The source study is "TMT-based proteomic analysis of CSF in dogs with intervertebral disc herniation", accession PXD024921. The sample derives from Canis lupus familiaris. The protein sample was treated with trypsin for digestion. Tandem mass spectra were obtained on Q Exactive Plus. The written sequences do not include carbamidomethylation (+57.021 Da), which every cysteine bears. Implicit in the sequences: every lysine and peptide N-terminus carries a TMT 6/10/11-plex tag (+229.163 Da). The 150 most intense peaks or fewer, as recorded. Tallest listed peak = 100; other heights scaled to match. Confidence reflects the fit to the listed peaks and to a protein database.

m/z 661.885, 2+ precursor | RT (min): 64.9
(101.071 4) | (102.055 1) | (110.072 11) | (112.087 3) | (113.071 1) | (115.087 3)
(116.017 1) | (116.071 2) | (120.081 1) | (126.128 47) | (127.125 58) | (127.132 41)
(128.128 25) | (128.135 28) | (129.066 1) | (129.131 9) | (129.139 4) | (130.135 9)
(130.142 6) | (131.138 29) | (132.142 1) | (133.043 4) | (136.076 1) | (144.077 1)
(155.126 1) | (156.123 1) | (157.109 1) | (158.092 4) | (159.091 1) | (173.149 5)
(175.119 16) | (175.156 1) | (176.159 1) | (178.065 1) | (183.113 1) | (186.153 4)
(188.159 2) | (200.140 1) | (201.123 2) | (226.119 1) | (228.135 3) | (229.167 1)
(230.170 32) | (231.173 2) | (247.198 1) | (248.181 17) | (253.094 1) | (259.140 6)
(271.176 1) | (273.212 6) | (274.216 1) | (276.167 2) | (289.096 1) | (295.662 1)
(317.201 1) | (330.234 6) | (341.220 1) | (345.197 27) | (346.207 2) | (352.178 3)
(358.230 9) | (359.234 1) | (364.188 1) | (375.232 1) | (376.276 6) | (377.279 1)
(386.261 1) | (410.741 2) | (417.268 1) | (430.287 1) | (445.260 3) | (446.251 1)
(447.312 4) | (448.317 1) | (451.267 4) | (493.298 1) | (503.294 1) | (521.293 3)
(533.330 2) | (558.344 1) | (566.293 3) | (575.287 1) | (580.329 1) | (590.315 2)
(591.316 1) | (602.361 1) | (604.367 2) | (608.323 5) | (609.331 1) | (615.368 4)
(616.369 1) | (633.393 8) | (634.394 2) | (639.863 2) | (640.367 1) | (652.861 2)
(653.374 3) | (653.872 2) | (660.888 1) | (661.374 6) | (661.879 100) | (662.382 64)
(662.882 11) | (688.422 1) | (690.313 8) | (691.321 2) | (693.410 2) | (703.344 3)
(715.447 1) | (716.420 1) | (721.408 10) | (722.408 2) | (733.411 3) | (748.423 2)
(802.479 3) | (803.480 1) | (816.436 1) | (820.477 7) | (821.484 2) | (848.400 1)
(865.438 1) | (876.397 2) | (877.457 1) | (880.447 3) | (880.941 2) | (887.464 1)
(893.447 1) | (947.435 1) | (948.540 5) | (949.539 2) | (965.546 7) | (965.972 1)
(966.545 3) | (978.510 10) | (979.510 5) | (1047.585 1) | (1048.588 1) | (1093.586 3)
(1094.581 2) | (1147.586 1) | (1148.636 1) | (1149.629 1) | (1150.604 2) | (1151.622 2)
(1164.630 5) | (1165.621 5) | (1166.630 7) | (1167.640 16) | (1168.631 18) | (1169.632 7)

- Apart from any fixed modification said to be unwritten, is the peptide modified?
  Nope.

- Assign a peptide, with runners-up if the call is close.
  1. QYSLVQVTR, 0.99

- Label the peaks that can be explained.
  175.119 (y1 +R) | 276.167 (y2 +T) | 375.232 (y3 +V) | 503.294 (y4 +Q) | 602.361 (y5 +V) | 715.447 (y6 +L) | 802.479 (y7 +S) | 965.546 (y8 +Y) | 358.230 (b1 +Q) | 521.293 (b2 +Y) | 608.323 (b3 +S) | 721.408 (b4 +L) | 820.477 (b5 +V) | 948.540 (b6 +Q) | 157.109 (y1-H2O) | 158.092 (y1-NH3) | 259.140 (y2-NH3) | 590.315 (b3-H2O) | 330.234 (a1) | 493.298 (a2) | 580.329 (a3) | 693.410 (a4) | 653.374 (precursor-NH3^2) | 341.220 (internal LVQ) | 364.188 (internal YSL) | 101.071 (immonium Q) | 112.087 (immonium R-NH3) | 136.076 (immonium Y) | 230.170 (cleaved tag) | 126.128 (reporter ion) | 127.125 (reporter ion) | 127.132 (reporter ion) | 128.128 (reporter ion) | 128.135 (reporter ion) | 129.131 (reporter ion) | 129.139 (reporter ion) | 130.135 (reporter ion) | 130.142 (reporter ion) | 131.138 (reporter ion) | 132.142 (reporter ion M+1) | 231.173 (cleaved tag M+1) | 359.234 (b1 M+1) | 591.316 (b3-H2O M+1) | 609.331 (b3 M+1) | 653.872 (precursor-NH3^2 M+1) | 722.408 (b4 M+1) | 803.480 (y7 M+1) | 821.484 (b5 M+1) | 949.539 (b6 M+1) | 966.545 (y8 M+1)

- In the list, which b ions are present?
  b1, b2, b3, b4, b5 and b6.

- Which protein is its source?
  Histidine-rich glycoprotein (FETUB, A0A8C0NY37), residues 185 to 193.

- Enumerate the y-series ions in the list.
  y1, y2, y3, y4, y5, y6, y7 and y8.